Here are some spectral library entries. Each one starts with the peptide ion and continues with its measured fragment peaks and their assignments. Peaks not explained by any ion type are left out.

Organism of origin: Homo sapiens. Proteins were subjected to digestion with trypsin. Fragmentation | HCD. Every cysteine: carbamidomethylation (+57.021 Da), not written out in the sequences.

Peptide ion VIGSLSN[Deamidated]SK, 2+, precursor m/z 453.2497
129.102 5 y1-H2O
130.086 3 y1-NH3
147.112 5 y1
185.164 64 a2
213.160 19 b2
234.144 23 y2
298.139 9 int LSN[Deamidated]-H2O
316.149 3 int LSN[Deamidated]
349.171 10 y3
549.285 5 y5
636.319 9 y6
675.330 4 y7-H2O
693.340 100 y7
806.419 24 y8
Assignment confidence: very strong, 99%

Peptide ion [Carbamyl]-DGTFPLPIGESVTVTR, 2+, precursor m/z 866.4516
102.056 4 imm. E
120.081 43 imm. F
131.045 4 a1
159.040 16 b1
175.119 18 y1
183.150 60 int PL-CO
211.144 24 int PL
216.062 10 b2
245.129 7 int FP
276.167 13 y2
289.114 4 a3
299.099 100 b3-H2O
317.110 27 b3
446.168 24 b4-H2O
476.282 11 y4
529.795 5 y10++
530.296 6 y10++ iso1
662.385 5 y6
848.446 21 y8
1058.583 32 y10
1268.718 15 y12
Assignment confidence: very strong, 99%